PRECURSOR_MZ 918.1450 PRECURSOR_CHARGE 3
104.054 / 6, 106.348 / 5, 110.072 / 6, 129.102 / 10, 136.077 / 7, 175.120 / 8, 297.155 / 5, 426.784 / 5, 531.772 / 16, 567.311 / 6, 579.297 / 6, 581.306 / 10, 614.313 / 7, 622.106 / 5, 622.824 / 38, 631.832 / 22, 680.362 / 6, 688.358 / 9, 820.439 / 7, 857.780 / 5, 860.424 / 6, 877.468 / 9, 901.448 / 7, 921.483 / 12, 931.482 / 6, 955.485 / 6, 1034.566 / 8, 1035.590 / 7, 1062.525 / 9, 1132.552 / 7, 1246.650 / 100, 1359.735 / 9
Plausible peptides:
1) QPHQSSIVAGGVTMLPDITQIEQFR [0.90]
Molecular formula: C120H194N34O38S | Mass error: +4.3 ppm | Backbone bonds with an ion: 11 of 24 | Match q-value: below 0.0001 | Neutral mass: 2751.413 Da
Fragment annotation:
104.054 / 6 immonium M, 106.348 / 5 ?, 110.072 / 6 immonium H, 129.102 / 10 ?, 136.077 / 7 ?, 175.120 / 8 y1, 297.155 / 5 ?, 426.784 / 5 ?, 531.772 / 16 b11++, 567.311 / 6 ?, 579.297 / 6 y4, 581.306 / 10 b12++, 614.313 / 7 ?, 622.106 / 5 ?, 622.824 / 38 b13-H2O++, 631.832 / 22 b13++, 680.362 / 6 y11++, 688.358 / 9 b14-H2O++, 820.439 / 7 y6, 857.780 / 5 ?, 860.424 / 6 b8-NH3, 877.468 / 9 b8, 901.448 / 7 ?, 921.483 / 12 y7, 931.482 / 6 b9-NH3, 955.485 / 6 ?, 1034.566 / 8 y8, 1035.590 / 7 ?, 1062.525 / 9 b11, 1132.552 / 7 y9-NH3, 1246.650 / 100 y10, 1359.735 / 9 y11

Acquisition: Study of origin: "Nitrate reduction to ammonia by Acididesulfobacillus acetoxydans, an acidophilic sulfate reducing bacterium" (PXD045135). Taxonomy: Acididesulfobacillus acetoxydans. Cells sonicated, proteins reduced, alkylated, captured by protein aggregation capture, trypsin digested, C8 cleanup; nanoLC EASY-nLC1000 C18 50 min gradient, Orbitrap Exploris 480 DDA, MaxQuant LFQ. Conditions of this sample: strain: DSM 29876; material: cells; medium: anoxic basal medium with glycerol and yeast extract; time: mid-exponential phase; treatment: nitrate as electron acceptor (20 mM nitrate). Digestion protease: trypsin. The peptide ions were fragmented by HCD; the mass spectrometer was Orbitrap Exploris 480.